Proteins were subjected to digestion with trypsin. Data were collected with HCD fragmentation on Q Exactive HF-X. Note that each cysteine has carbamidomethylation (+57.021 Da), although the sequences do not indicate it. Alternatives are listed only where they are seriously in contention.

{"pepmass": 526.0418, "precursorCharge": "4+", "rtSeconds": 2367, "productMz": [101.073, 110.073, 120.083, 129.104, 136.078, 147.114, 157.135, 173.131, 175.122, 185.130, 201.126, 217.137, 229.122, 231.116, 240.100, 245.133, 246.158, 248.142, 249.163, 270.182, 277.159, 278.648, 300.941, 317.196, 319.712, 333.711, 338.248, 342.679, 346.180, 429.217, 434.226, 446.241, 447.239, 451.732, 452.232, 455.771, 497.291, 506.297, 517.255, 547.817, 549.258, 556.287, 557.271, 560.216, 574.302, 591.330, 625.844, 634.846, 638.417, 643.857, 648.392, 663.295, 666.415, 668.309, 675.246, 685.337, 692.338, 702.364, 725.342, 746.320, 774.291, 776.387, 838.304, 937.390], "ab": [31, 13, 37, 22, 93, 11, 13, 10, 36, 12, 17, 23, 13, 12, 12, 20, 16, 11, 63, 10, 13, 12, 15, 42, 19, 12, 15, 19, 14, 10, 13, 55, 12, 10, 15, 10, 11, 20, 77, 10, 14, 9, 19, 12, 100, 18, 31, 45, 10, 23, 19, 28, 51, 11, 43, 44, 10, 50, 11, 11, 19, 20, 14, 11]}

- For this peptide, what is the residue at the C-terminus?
  R (arginine).

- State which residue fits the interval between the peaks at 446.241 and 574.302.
  The match is glutamine (Q): gap 128.061, residue mass 128.059.

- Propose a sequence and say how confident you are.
  1) KRNPAVPFTTSSLQQEAAR, 0.99

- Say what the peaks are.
  101.073  imm(Q)
120.083  imm(F)
173.131  internal SL-CO
175.122  y1
201.126  internal SL
217.137  internal PF-CO
245.133  internal PF
246.158  y2
278.648  y5-H2O^2
317.196  y3
333.711  b6^2
342.679  y6-H2O^2
346.180  internal PFT
429.217  y4-NH3
446.241  y4
455.771  b8^2
497.291  b9-H2O^2
506.297  b9^2
547.817  b10-H2O^2
556.287  y5-H2O
557.271  y5-NH3
574.302  y5
591.330  b11-H2O^2
634.846  b12-H2O^2
638.417  a6
643.857  b12^2
666.415  b6
685.337  y6-NH3
702.364  y6

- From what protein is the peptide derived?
  DNA topoisomerase 1 (topA, A0AAW9K402, Carnobacterium maltaromaticum), residues 248 to 266.

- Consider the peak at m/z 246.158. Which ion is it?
  The ion y2 gives the peak at m/z 246.158; it corresponds to the last 2 residues (AR), charge 1+.